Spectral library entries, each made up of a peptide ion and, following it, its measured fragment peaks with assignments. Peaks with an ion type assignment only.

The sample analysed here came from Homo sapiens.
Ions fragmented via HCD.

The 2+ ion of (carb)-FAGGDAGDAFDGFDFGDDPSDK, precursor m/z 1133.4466
-----
x=120.081 | I=1494 | annotation=imm. F
x=129.066 | I=367 | annotation=AG internal
x=129.102 | I=367 | annotation=y1-H2O
x=130.086 | I=316 | annotation=y1-NH3
x=147.113 | I=615 | annotation=y1
x=163.087 | I=1069 | annotation=a1
x=186.088 | I=426 | annotation=AGG internal
x=191.082 | I=2098 | annotation=b1
x=191.118 | I=347 | annotation=AF-CO internal
x=219.113 | I=640 | annotation=AF internal
x=230.077 | I=688 | annotation=GGD internal
x=231.061 | I=312 | annotation=DD internal
x=244.093 | I=1129 | annotation=GDA internal
x=262.119 | I=2457 | annotation=b2
x=262.139 | I=1062 | annotation=y2
x=300.119 | I=613 | annotation=DPS internal
x=301.114 | I=4582 | annotation=AGGD internal
x=315.130 | I=447 | annotation=AGDA internal
x=319.140 | I=1166 | annotation=b3
x=320.124 | I=364 | annotation=FDG internal
x=349.172 | I=878 | annotation=y3
x=376.163 | I=461 | annotation=b4
x=428.214 | I=861 | annotation=y4-H2O
x=435.151 | I=371 | annotation=DGFD internal
x=446.225 | I=9999 | annotation=y4
x=491.189 | I=1756 | annotation=b5
x=561.252 | I=2086 | annotation=y5
x=562.220 | I=674 | annotation=b6
x=676.278 | I=434 | annotation=y6
x=733.300 | I=2837 | annotation=y7
x=805.311 | I=482 | annotation=b9
x=880.367 | I=2479 | annotation=y8
x=995.396 | I=2041 | annotation=y9
x=1142.465 | I=698 | annotation=y10
x=1199.485 | I=2355 | annotation=y11
x=1314.513 | I=2106 | annotation=y12
x=1461.579 | I=1743 | annotation=y13
x=1532.620 | I=939 | annotation=y14
x=1647.630 | I=319 | annotation=y15
x=1704.669 | I=856 | annotation=y16
-----
P(correct): 99%

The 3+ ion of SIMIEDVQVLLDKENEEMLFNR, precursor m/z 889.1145
-----
x=173.129 | I=9999 | annotation=a2
x=175.119 | I=341 | annotation=y1
x=201.123 | I=6064 | annotation=b2
x=217.137 | I=3213 | annotation=IM-CO internal
x=228.134 | I=576 | annotation=VQ internal
x=243.134 | I=347 | annotation=IE internal
x=245.132 | I=1317 | annotation=IM internal
x=289.164 | I=512 | annotation=y2
x=332.164 | I=3781 | annotation=b3
x=343.159 | I=608 | annotation=DVQ internal
x=344.147 | I=317 | annotation=EDV internal
x=358.162 | I=593 | annotation=IED internal
x=374.176 | I=513 | annotation=MIE internal
x=417.253 | I=333 | annotation=a4
x=436.230 | I=1361 | annotation=y3
x=442.229 | I=399 | annotation=DVQV internal
x=445.247 | I=498 | annotation=b4
x=472.203 | I=568 | annotation=EDVQ internal
x=489.202 | I=926 | annotation=MIED internal
x=549.317 | I=829 | annotation=y4
x=655.313 | I=383 | annotation=y10^2
x=680.356 | I=1178 | annotation=y5
x=712.829 | I=547 | annotation=y11^2
x=769.366 | I=873 | annotation=y12^2
x=809.395 | I=964 | annotation=y6
x=825.914 | I=1365 | annotation=y13^2
x=875.445 | I=1135 | annotation=y14^2
x=930.472 | I=414 | annotation=y15-H2O^2
x=930.958 | I=857 | annotation=y15-NH3^2
x=931.464 | I=1070 | annotation=y15-NH3^2 M+1
x=938.437 | I=631 | annotation=y7
x=939.470 | I=1477 | annotation=y15^2
x=989.010 | I=1339 | annotation=y16^2
x=1046.526 | I=2070 | annotation=y17^2
x=1052.479 | I=1422 | annotation=y8
x=1102.041 | I=892 | annotation=y18-H2O^2
x=1111.043 | I=5693 | annotation=y18^2
x=1159.077 | I=370 | annotation=y19-NH3^2
x=1167.587 | I=4050 | annotation=y19^2
x=1181.523 | I=1184 | annotation=y9
x=1224.594 | I=463 | annotation=y20-NH3^2
x=1233.114 | I=4340 | annotation=y20^2
x=1309.620 | I=1434 | annotation=y10
x=1424.646 | I=1517 | annotation=y11
x=1537.735 | I=1337 | annotation=y12
x=1650.827 | I=1239 | annotation=y13
x=1749.872 | I=449 | annotation=y14
-----
P(correct): 99%

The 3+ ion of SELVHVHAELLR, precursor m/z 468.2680
-----
x=110.072 | I=3662 | annotation=imm. H
x=158.093 | I=324 | annotation=y1-NH3
x=175.120 | I=2290 | annotation=y1
x=189.088 | I=4790 | annotation=a2
x=209.106 | I=408 | annotation=HA internal
x=209.141 | I=3369 | annotation=VH-CO internal
x=215.140 | I=418 | annotation=EL-CO internal
x=217.083 | I=4331 | annotation=b2
x=237.136 | I=5478 | annotation=VH internal
x=243.135 | I=290 | annotation=EL internal
x=271.178 | I=355 | annotation=y2-NH3
x=288.205 | I=511 | annotation=y2
x=330.166 | I=604 | annotation=b3
x=336.205 | I=1074 | annotation=VHV internal
x=350.221 | I=2634 | annotation=LVH internal
x=369.718 | I=758 | annotation=y6^2
x=401.289 | I=1805 | annotation=y3
x=419.254 | I=674 | annotation=y7^2
x=449.290 | I=475 | annotation=LVHV internal
x=451.232 | I=452 | annotation=HAEL internal
x=487.783 | I=2248 | annotation=y8^2
x=530.333 | I=1452 | annotation=y4
x=537.318 | I=680 | annotation=y9^2
x=593.861 | I=553 | annotation=y10^2
x=601.370 | I=3767 | annotation=y5
x=721.407 | I=327 | annotation=y6-NH3
x=738.430 | I=9999 | annotation=y6
x=837.499 | I=4328 | annotation=y7
x=974.562 | I=658 | annotation=y8
-----
P(correct): 99%